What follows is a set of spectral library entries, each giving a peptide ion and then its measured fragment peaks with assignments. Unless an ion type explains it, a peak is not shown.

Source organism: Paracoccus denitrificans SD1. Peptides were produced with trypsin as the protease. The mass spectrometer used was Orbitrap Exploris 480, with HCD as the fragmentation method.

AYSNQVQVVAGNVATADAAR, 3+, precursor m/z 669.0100
• (143.12 35) int VA-CO
• (158.09 14) y(1)-NH3
• (171.11 56) int VA
• (172.07 53) int GN
• (173.09 28) int AT
• (175.12 100) y(1)
• (186.12 55) int NV-CO
• (200.14 38) int QV-CO
• (207.11 261) a(2)
• (214.12 20) int NV
• (215.11 13) int NQ-CO
• (228.13 84) int QV
• (235.11 117) b(2)
• (243.11 133) int NQ
• (246.16 25) y(2)
• (258.11 22) int ADA
• (271.14 31) int GNV
• (300.17 30) y(3)-NH3
• (317.19 190) y(3)
• (322.14 34) b(3)
• (327.20 39) int VQV
• (330.14 53) int SNQ
• (342.18 78) int NQV
• (398.24 16) int QVVA
• (429.21 36) int SNQV
• (432.22 94) y(4)
• (470.23 20) int NQVQ
• (503.26 166) y(5)
• (547.21 38) b(5)-NH3
• (564.24 79) b(5)
• (604.30 475) y(6)
• (646.28 58) b(6)-NH3
• (657.33 95) y(7)-H2O
• (662.85 13) y(14)-H2O²⁺
• (663.31 109) b(6)
• (675.34 1000) y(7)
• (756.40 13) y(8)-H2O
• (791.37 126) b(7)
• (872.42 43) b(8)-H2O
• (873.41 90) b(8)-NH3
• (888.46 92) y(9)
• (890.44 208) b(8)
• (927.47 26) y(10)-H2O
• (928.44 62) y(10)-NH3
• (945.47 254) y(10)
• (989.51 81) b(9)
• (999.49 97) y(11)-NH3
• (1016.51 229) y(11)
• (1060.55 21) b(10)
• (1098.56 37) y(12)-NH3
• (1115.58 75) y(12)
• (1214.64 37) y(13)
• (1231.62 29) b(12)
Match confidence: 99%